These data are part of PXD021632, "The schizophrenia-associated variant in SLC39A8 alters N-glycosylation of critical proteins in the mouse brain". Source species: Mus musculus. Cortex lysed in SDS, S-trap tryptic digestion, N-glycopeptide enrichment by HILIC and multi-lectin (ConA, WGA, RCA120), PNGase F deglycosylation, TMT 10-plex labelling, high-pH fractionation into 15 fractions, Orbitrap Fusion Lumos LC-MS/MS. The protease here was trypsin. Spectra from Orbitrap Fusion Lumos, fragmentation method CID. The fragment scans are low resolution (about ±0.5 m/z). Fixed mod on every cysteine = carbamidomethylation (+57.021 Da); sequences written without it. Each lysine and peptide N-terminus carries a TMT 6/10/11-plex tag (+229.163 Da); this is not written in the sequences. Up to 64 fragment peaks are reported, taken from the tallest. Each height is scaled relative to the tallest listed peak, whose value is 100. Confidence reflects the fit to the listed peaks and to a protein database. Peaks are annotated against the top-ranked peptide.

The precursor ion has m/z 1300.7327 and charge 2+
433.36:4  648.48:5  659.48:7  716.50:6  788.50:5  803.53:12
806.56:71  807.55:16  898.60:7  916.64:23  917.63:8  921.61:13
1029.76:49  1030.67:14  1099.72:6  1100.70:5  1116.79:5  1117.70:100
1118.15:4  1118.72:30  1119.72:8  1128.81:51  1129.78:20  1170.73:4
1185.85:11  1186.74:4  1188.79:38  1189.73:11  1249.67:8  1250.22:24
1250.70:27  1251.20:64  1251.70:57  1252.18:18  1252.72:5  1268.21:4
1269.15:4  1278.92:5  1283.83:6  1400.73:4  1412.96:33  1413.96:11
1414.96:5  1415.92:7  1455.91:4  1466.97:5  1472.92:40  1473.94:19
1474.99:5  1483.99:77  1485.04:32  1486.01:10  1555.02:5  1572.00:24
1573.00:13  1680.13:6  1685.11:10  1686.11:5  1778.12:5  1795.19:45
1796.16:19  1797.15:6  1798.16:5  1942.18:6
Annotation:
ion	m/z
y2	433.36
y4	648.48
y6	806.56
y7	921.61
y9	1117.70
y10	1188.79
y12	1415.92
y13	1472.92
y14	1572.00
y15	1685.11
y18	1942.18
b4	659.48
b5	716.50
b6	803.53
b7	916.64
b8	1029.76
b9	1128.81
b10	1185.85
b12	1412.96
b13	1483.99
b15	1680.13
b16	1795.19
y6-H2O	788.50
y9-H2O	1099.72
y10-H2O	1170.73
y11-H2O	1283.83
y14-NH3	1555.02
b7-H2O	898.60
b13-NH3	1466.97
b16-NH3	1778.12
y6 M+1	807.55
b7 M+1	917.63
b8 M+1	1030.67
b9 M+1	1129.78
b10 M+1	1186.74
y10 M+1	1189.73
b12 M+1	1413.96
y13 M+1	1473.94
b13 M+1	1485.04
y14 M+1	1573.00
y15 M+1	1686.11
b16 M+1	1796.16
Call: SLTQGSLIVGNLAPVN[Deamidated]GTSQGK [secure, 99%]
Modified residues: deamidation on N16
Formula: C107[13C]8H196N28[15N]2O37
Error: -3.0 ppm
Intensity explained: 73%
Cleavages seen: 13 of 21
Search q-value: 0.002
Protein: Basement membrane-specific heparan sulfate proteoglycan core protein (Hspg2, Q05793)
Protein positions: 3083-3104
Species: Mus musculus
Order taken from the database: S1-Q4, N11-L12, P14-V15, G17-T18, S19-Q20, G21-K22